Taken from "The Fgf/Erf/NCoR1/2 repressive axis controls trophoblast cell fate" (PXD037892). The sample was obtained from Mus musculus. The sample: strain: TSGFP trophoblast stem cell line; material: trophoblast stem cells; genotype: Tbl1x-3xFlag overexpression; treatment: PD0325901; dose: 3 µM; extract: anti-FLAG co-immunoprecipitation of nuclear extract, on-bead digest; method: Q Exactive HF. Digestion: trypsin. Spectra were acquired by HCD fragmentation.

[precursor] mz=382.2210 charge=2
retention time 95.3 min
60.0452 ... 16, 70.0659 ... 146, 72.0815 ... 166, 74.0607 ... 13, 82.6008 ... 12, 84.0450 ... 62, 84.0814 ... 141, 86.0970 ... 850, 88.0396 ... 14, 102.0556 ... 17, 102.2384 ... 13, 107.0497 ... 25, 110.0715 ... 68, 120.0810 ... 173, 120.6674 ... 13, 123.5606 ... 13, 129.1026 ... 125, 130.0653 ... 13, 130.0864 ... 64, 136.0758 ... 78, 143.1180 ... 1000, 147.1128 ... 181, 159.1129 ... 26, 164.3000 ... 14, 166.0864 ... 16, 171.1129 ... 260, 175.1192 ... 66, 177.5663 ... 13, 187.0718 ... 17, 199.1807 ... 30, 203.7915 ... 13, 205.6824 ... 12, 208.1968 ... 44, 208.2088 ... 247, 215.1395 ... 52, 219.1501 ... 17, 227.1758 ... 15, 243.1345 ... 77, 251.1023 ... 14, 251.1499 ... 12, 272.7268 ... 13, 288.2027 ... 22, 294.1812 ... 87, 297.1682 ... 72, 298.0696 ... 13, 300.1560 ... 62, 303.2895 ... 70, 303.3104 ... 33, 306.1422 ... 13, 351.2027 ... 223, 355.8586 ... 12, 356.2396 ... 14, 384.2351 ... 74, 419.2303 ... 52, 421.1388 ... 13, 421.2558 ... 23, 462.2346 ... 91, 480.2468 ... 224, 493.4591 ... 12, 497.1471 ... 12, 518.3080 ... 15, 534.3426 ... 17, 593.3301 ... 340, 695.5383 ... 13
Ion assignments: 147.11 is y1; 294.18 is y2; 351.20 is y3; 480.25 is y4; 593.33 is y5; 297.17 is y5^2+; 171.11 is b2; 129.10 is y1-18; 130.09 is y1-17; 462.23 is y4-18; 143.12 is a2; 187.07 is internal EG; 199.18 is internal LL-28; 215.14 is internal LE-28; 227.18 is internal LL; 243.13 is internal LE; 300.16 is internal LEG; 84.05 is imm E-18; 84.08 is imm K-17; 86.10 is imm L/I; 102.06 is imm E; 120.08 is imm F
Sequences that fit:
* GLLEGFK 95%
Modifications: none
Formula: C36H58N8O10
Calculated monoisotopic mass: 762.4276 Da
Error: -0.2 ppm
Bonds covered: 5 of 6
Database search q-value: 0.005
From protein: Pericentrin (Pcnt, P48725)
Order not shown by the fragments: G1-L2